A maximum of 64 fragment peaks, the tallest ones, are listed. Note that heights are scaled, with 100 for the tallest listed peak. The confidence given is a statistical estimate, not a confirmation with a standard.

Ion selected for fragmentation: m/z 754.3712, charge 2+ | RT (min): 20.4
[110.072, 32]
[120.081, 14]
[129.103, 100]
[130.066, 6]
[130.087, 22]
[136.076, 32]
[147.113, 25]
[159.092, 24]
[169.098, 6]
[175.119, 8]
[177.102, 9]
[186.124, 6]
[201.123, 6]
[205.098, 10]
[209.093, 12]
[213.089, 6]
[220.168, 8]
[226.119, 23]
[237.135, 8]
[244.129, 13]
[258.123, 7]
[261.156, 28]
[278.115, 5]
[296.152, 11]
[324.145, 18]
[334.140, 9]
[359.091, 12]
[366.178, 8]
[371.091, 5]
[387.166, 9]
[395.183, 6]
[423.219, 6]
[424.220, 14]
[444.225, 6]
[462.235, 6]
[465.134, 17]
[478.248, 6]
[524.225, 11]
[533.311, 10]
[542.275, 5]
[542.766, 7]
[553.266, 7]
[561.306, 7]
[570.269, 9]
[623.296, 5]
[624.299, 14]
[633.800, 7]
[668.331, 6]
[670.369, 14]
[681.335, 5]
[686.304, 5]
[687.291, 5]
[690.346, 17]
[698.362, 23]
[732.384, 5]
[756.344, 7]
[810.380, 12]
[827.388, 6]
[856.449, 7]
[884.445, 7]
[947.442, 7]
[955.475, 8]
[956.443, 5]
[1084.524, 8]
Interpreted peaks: y1 at 147.113, y2 at 261.156, y3 at 424.220, y4 at 553.266, y5 at 624.299, y6 at 810.380, y7 at 947.442, b2 at 186.124, b4 at 462.235, b5 at 561.306, b6 at 698.362, b7 at 884.445, b8 at 955.475, b8^2 at 478.248, b9 at 1084.524, b9^2 at 542.766, y1-H2O at 129.103, y1-NH3 at 130.087, y2-NH3 at 244.129, b2-NH3 at 169.098, b4-H2O at 444.225, b6-NH3 at 681.335, a5 at 533.311, a6 at 670.369, a7 at 856.449, internal-GF-CO at 177.102, internal-GF at 205.098, internal-VH at 237.135, internal-WA at 258.123, internal-YN at 278.115, internal-HW-CO at 296.152, internal-HW at 324.145, internal-GFE at 334.140, internal-EVH at 366.178, internal-WAE at 387.166, internal-HWA at 395.183, internal-HWAE at 524.225, imm. H at 110.072, imm. F at 120.081, imm. Y at 136.076, imm. W at 159.092
Peptide call: KGFEVHWAEYNK
Confidence in the match: confident
Mods: none
Chemical formula: C71H98N18O19
Calculated monoisotopic mass: 1506.7256 Da
Bonds covered: 9 of 11
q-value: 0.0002
Protein: ATP-dependent 6-phosphofructokinase subunit alpha (PFK1, P16861)
Position in protein: 953-964
Species: Saccharomyces cerevisiae

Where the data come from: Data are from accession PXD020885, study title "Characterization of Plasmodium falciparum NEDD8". organism=Saccharomyces cerevisiae. Experimental condition: strain: BY4741; material: anti-HA immunoprecipitate of cell lysate; genotype: rub1 deletion expressing HA-tagged P. falciparum NEDD8; treatment: anti-HA immunoprecipitation; medium: YPD; extract: in-gel tryptic digest. Proteins were proteolysed with trypsin. Measured on Q Exactive HF (HCD).